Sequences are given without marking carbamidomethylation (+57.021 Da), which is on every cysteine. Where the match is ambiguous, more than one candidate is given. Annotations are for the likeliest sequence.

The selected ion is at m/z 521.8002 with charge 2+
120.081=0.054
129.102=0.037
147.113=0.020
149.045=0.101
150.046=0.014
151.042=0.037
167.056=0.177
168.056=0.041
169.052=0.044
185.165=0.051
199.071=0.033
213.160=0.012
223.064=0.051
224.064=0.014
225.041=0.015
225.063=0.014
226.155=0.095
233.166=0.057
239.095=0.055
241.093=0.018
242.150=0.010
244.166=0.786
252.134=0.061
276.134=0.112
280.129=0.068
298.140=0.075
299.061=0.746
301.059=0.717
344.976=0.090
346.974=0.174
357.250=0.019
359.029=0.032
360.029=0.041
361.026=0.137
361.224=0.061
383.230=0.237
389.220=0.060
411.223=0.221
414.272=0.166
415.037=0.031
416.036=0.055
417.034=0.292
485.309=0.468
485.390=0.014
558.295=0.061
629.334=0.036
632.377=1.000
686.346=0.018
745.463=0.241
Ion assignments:
120.081	F immonium
129.102	y1-H2O
147.113	y1
185.165	internal-VI-CO
199.071	b2
213.160	internal-VI
226.155	y2-H2O
242.150	internal-AGL
244.166	y2
276.134	internal-FAG
280.129	b3-H2O
298.140	b3
357.250	y3
383.230	a4
389.220	internal-IFAG
411.223	b4
414.272	y4
485.309	y5
558.295	b5
629.334	b6
632.377	y6
686.346	b7
745.463	y7
Ranking:
1. [Gln->pyro-Glu]-QSVIFAGLPK: 99%
Theoretical neutral mass: 1041.5859 Da
Precursor error: -0.0 ppm
Matched intensity: 56%
Bonds covered: 8 of 9
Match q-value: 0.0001
From protein: acetyl-CoA C-acetyltransferase (LOC113498020, A0A7E5VZE2)
Protein positions: 100-109
Precursor neutral mass: 1041.586 Da

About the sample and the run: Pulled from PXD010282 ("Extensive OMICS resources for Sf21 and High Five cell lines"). Species listed for the study: Spodoptera frugiperda and Trichoplusia ni. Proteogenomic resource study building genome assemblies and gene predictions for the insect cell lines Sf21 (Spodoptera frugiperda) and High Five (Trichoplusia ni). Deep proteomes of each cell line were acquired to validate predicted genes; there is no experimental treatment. Experimental condition: strain: High Five; material: cells; extract: tryptic peptides, high pH reversed-phase prefractionated; method: MaxQuant Andromeda peak list, HCD FTMS. Proteins were digested with trypsin. The peak lists were processed by MaxQuant, which moves fragments of known charge to their 1+ m/z.